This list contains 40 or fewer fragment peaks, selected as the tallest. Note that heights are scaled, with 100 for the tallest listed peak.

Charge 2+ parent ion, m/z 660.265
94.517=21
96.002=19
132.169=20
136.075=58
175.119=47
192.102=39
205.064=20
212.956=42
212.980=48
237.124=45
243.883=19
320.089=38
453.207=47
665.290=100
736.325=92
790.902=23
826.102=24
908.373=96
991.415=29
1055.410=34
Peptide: YTM(+15.99)GDAPDYDR
Confidence: high
Mods: oxidation on M3; Elemental formula: C55H78N14O22S; Calculated monoisotopic mass: 1318.5136 Da; Matched intensity: 71%; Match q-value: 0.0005; Observed mass: 1318.515 Da
Peak labels: y1+ 175.119 | y3+ 453.207 | y5+ 665.290 | y6+ 736.325 | y8+ 908.373 | y9+ 1055.410 | y9-CH4SO+ 991.415 | a2+ 237.124 | int. M(+15.99)G 205.064 | int. M(+15.99)GD 320.089 | imm Y 136.075

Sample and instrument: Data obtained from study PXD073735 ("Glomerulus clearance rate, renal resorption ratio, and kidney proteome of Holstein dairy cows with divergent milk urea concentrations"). Sampled organism(s): Bos taurus. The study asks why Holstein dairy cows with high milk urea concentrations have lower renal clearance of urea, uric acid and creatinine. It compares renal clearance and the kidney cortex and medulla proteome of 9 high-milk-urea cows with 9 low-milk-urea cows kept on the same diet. Protease: trypsin. Run on Q Exactive HF.